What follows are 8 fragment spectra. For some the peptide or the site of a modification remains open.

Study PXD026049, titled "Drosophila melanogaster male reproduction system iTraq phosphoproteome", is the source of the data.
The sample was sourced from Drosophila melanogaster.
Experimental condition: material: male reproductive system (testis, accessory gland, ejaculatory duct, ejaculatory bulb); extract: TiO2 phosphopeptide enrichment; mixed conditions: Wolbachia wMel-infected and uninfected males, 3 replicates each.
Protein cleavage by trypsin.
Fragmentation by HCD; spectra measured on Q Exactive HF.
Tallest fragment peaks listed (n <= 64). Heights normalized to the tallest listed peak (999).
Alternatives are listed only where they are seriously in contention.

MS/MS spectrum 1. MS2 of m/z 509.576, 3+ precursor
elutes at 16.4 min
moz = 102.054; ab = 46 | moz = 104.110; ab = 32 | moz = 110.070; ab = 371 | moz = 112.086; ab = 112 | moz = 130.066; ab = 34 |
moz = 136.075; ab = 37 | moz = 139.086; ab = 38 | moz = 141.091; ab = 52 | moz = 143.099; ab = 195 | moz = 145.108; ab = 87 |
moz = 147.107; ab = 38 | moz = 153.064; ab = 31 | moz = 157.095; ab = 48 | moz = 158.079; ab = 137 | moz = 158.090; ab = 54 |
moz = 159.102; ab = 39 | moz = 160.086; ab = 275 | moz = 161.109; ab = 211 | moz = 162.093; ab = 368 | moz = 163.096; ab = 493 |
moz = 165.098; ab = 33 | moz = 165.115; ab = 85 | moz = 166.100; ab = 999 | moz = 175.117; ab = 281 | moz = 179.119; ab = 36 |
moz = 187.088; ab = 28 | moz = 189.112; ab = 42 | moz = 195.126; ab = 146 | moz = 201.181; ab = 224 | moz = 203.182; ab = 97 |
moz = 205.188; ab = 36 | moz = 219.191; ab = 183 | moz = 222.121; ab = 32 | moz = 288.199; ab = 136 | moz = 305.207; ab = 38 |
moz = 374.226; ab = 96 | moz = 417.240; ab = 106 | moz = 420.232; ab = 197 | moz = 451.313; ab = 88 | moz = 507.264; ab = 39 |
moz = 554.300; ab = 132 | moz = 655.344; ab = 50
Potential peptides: {"(+304.21)-DSTS(+79.97)PTHELR": "70%", "(+304.21)-DST(+79.97)SPTHELR": "25%"}
The peaks do not settle the modification site.
Observed mass: 1525.706 Da
Identified fragments, taking the likeliest candidate:
102.054 immonium E
110.070 immonium H
112.086 immonium R-NH3
158.090 y1-NH3
175.117 y1
288.199 y2
305.207 intact tag
417.240 y3
420.232 b1
507.264 b2
554.300 y4
655.344 y5

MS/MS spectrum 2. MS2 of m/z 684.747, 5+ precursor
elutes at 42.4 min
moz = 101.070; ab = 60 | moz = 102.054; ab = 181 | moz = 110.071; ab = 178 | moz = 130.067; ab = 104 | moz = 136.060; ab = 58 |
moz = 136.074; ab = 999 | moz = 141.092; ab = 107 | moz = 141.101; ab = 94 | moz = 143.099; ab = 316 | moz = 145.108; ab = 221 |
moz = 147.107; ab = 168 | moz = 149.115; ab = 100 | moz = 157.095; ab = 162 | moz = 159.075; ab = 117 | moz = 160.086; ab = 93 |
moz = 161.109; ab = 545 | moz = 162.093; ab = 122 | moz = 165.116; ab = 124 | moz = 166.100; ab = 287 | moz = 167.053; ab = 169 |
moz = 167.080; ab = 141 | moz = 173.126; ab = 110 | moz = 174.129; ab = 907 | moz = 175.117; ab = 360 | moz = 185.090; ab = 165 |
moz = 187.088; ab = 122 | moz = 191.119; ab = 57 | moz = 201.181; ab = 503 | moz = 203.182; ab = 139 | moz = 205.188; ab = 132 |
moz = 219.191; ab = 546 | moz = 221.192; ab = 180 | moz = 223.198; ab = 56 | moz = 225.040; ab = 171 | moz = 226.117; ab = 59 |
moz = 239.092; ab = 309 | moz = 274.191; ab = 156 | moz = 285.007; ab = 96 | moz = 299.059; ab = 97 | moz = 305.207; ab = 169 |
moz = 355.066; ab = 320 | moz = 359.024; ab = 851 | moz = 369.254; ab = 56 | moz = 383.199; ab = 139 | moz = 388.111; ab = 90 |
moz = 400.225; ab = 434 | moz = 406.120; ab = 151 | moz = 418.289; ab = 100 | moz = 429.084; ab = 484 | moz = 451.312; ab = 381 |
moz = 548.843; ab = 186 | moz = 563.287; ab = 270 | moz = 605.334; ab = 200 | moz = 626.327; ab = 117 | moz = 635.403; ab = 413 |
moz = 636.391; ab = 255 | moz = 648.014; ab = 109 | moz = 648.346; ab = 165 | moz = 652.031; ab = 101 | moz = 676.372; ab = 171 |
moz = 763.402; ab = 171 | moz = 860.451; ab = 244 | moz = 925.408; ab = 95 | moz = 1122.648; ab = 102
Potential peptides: {"(+304.21)-K(+304.21)K(+304.21)ES(+79.97)NSEDELEYDPSLYPQR": "30%", "(+304.21)-K(+304.21)K(+304.21)ESNSEDELEY(+79.97)DPSLYPQR": "30%", "(+304.21)-K(+304.21)K(+304.21)ESNS(+79.97)EDELEYDPSLYPQR": "25%"}
The peaks do not settle the modification site.
Observed mass: 3418.699 Da
Identified fragments, taking the likeliest candidate:
101.070 immonium Q
102.054 immonium E
136.074 immonium Y
175.117 y1
305.207 intact tag
369.254 b1++
383.199 y3-NH3
400.225 y3
563.287 y4
676.372 y5
763.402 y6
860.451 y7

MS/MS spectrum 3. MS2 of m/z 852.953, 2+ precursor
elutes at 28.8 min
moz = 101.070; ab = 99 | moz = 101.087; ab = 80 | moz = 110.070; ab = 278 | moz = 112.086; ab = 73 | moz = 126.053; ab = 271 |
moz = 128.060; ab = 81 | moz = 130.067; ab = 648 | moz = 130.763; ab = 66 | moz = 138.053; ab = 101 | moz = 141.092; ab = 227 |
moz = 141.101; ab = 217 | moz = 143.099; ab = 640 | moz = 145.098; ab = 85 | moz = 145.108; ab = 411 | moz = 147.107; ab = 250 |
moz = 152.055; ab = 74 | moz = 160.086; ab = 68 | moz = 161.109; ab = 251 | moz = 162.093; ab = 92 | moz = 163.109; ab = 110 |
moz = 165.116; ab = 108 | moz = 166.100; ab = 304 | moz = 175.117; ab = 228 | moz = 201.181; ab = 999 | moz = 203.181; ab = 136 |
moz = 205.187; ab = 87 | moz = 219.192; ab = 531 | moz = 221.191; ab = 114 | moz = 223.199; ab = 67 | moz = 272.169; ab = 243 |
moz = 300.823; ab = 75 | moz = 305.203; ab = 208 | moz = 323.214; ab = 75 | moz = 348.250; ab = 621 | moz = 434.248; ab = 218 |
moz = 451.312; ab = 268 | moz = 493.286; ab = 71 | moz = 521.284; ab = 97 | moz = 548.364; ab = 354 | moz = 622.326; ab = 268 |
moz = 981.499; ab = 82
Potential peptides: {"(+304.21)-ESTPLSAS(+79.97)PK(+304.21)": "65%", "(+304.21)-ESTPLS(+79.97)ASPK(+304.21)": "20%"}
The peaks do not settle the modification site.
Observed mass: 1703.891 Da
Identified fragments, taking the likeliest candidate:
434.248 b1
451.312 y1
493.286 a2
521.284 b2
548.364 y2
622.326 b3

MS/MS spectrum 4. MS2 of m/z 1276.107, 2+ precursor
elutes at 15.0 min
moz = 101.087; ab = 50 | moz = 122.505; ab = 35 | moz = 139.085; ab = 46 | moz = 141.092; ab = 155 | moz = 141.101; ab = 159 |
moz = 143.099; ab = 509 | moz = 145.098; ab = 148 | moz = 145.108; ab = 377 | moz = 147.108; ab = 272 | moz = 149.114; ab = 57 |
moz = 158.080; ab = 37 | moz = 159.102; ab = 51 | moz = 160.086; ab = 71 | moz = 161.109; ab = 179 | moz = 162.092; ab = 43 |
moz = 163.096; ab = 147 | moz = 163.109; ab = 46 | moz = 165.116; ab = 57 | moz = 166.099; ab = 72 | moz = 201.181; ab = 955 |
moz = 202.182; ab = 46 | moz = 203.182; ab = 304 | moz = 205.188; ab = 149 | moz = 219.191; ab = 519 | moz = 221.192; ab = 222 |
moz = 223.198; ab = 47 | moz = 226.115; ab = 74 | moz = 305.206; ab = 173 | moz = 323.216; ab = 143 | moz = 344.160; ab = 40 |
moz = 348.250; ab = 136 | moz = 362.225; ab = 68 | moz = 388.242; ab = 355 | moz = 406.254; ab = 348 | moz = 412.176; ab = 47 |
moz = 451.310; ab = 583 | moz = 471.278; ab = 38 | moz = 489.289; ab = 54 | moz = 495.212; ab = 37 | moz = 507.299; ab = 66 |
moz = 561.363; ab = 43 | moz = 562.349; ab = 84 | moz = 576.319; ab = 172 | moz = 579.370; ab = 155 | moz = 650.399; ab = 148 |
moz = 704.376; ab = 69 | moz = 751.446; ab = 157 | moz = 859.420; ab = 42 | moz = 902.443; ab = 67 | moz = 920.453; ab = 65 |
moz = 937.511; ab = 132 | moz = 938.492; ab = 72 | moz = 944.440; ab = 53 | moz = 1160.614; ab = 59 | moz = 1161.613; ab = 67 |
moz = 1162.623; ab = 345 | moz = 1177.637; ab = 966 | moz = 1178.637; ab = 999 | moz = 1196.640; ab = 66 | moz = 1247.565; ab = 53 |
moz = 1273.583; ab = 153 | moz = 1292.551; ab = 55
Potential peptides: {"(+304.21)-TTS(+79.97)QTDNEQPQGETAQK(+304.21)": "80%", "(+304.21)-TTSQT(+79.97)DNEQPQGETAQK(+304.21)": "15%"}
The peaks do not settle the modification site.
Observed mass: 2550.199 Da
Identified fragments, taking the likeliest candidate:
305.206 intact tag
406.254 b1
451.310 y1
489.289 b2-H2O
507.299 b2
576.319 b3-H3PO4
579.370 y2
650.399 y3
704.376 b4-H3PO4
751.446 y4
920.453 b6-H3PO4
937.511 y6
1162.623 y8

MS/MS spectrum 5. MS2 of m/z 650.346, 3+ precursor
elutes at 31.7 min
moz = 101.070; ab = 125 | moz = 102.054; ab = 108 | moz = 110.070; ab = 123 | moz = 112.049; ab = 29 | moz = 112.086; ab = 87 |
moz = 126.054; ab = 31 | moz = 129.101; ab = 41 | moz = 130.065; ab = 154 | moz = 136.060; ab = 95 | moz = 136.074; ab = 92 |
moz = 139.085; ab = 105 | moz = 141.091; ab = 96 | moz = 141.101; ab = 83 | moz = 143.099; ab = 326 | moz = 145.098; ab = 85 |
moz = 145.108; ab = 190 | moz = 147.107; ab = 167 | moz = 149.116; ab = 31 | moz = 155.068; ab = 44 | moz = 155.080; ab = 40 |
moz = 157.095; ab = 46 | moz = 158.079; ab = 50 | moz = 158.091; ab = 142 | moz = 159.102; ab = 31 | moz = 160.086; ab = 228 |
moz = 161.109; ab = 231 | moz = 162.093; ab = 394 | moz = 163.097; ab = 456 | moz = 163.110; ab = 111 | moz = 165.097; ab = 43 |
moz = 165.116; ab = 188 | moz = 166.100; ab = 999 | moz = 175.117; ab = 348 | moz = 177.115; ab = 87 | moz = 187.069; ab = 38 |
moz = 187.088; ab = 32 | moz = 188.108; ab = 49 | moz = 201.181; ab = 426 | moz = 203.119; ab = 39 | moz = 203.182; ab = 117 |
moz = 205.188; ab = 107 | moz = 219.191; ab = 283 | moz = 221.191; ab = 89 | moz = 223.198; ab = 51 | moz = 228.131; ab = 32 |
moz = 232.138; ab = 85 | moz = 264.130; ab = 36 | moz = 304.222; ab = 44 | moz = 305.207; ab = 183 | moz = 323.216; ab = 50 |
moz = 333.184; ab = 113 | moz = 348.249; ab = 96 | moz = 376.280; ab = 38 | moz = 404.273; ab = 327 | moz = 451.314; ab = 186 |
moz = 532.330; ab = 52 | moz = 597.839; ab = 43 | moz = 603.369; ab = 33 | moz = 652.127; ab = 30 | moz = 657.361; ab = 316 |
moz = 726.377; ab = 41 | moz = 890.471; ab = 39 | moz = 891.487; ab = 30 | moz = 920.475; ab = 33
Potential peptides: {"(+304.21)-VQATARPPS(+79.97)PLNTGR": "95%"}
Chemical formula: C73[13C]7H138N26[15N]O27P | Observed mass: 1948.016 Da | Stretches of unproven order: T4-S9, P10-N12
Identified fragments:
101.070 immonium Q
112.086 immonium R-NH3
158.091 y1-NH3
175.117 y1
232.138 y2
305.207 intact tag
333.184 y3
376.280 a1
404.273 b1
532.330 b2
597.839 b9-H3PO4++
603.369 b3
657.361 y6
726.377 y7-H3PO4
920.475 y9-H3PO4

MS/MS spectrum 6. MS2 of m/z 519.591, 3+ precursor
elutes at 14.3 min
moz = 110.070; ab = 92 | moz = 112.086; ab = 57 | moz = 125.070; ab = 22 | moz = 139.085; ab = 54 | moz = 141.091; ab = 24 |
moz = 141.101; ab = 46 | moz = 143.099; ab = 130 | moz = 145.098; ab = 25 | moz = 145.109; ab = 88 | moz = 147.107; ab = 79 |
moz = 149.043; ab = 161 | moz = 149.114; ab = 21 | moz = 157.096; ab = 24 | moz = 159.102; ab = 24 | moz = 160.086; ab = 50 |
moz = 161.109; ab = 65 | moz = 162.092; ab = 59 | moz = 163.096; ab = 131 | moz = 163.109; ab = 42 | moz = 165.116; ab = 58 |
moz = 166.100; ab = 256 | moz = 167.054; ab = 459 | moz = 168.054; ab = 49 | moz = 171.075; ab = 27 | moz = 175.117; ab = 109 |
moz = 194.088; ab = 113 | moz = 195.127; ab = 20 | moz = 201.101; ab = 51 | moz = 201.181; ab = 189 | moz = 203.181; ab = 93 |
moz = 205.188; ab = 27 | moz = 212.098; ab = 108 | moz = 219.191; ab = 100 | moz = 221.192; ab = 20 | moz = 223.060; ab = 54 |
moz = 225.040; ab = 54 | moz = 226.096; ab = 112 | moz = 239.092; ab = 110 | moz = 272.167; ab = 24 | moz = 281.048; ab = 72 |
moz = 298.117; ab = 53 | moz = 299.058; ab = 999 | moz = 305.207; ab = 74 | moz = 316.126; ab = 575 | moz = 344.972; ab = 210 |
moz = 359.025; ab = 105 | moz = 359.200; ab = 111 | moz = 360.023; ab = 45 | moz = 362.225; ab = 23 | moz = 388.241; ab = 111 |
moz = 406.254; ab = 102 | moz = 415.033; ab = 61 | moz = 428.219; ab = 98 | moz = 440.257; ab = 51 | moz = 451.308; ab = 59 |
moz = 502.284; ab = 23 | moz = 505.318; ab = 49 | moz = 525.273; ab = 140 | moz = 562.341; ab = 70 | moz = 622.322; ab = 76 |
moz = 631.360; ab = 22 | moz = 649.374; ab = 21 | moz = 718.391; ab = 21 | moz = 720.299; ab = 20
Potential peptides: {"(+304.21)-TVGSSTPPS(+79.97)PSR": "85%"}
Chemical formula: C55[13C]7H106N18[15N]O25P | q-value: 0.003 | Observed mass: 1555.751 Da | Stretches of unproven order: S5-T6, P7-S9, P10-S11
Identified fragments:
112.086 immonium R-NH3
175.117 y1
305.207 intact tag
359.200 y3
406.254 b1
428.219 y4-H3PO4
505.318 b2
525.273 y5-H3PO4
562.341 b3
622.322 y6-H3PO4
631.360 b4-H2O
649.374 b4
718.391 b5-H2O
720.299 y6

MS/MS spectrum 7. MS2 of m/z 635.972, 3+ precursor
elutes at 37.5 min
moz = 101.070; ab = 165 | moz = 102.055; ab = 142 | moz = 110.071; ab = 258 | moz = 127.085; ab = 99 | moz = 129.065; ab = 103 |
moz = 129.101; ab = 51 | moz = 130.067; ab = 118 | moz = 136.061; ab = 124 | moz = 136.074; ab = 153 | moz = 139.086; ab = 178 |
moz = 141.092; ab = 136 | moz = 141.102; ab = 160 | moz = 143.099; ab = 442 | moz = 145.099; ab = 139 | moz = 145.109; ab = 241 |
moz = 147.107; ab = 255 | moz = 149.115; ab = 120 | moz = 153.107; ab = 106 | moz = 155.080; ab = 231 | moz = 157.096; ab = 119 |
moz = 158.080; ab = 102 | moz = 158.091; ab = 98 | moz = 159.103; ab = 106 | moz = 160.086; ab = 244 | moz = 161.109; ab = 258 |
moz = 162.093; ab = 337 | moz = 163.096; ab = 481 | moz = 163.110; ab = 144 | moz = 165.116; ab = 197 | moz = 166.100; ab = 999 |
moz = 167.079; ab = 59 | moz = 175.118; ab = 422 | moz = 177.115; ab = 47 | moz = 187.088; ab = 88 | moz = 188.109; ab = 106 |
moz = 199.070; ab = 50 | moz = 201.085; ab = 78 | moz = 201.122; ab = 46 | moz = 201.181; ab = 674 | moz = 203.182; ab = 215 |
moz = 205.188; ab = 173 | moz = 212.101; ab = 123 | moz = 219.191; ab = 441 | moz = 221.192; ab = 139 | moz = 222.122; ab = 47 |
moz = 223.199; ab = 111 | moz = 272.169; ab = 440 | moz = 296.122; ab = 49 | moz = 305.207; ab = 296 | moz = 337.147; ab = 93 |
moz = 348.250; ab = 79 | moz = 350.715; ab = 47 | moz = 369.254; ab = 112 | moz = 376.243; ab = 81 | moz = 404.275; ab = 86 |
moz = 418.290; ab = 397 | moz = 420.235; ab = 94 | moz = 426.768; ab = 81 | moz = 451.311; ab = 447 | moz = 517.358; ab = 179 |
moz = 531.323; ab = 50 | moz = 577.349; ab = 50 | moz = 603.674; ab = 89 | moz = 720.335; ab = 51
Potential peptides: {"(+304.21)-LVNS(+79.97)AATS(+79.97)PEVTPR": "50%", "(+304.21)-LVNS(+79.97)AAT(+79.97)SPEVTPR": "10%", "(+304.21)-LVNS(+79.97)AATSPEVT(+79.97)PR": "10%", "(+304.21)-LVNSAATS(+79.97)PEVT(+79.97)PR": "10%"}
The peaks do not settle the modification site.
Observed mass: 1904.894 Da
Identified fragments, taking the likeliest candidate:
102.055 immonium E
158.091 y1-NH3
175.118 y1
272.169 y2
418.290 b1
517.358 b2

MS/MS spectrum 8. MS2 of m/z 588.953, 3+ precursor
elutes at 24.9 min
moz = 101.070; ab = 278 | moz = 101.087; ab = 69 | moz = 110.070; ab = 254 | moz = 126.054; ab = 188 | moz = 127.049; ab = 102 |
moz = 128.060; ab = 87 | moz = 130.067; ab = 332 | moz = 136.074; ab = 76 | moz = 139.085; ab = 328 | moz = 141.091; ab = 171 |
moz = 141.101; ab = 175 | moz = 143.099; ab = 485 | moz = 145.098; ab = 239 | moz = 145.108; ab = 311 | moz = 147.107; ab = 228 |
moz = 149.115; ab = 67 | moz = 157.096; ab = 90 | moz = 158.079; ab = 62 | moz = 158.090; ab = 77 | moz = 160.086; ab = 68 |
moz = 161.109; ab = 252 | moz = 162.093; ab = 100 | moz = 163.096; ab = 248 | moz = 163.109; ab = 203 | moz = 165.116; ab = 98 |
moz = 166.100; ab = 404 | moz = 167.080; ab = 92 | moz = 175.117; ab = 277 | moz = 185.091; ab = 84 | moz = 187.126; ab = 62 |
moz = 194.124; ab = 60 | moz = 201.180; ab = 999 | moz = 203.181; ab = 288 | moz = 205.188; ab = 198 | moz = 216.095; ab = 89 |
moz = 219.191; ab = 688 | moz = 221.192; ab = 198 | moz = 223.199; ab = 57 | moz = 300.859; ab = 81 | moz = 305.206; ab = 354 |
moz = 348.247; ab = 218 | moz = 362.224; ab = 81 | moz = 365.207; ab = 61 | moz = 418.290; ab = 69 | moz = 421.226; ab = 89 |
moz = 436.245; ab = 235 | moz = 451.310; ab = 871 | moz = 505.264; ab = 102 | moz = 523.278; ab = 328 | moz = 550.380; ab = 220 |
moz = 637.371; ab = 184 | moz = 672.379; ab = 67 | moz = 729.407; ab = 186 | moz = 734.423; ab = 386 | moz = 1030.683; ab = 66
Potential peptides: {"(+304.21)-MSPM(+15.99)S(+79.97)PPGEK(+304.21)": "95%"}
Chemical formula: C58[13C]14H122N17[15N]2O25PS2 | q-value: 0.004 | Observed mass: 1763.837 Da | Stretches of unproven order: P3-P6, G8-E9
Identified fragments:
305.206 intact tag
436.245 b1
451.310 y1
505.264 b2-H2O
523.278 b2
637.371 y3
734.423 y4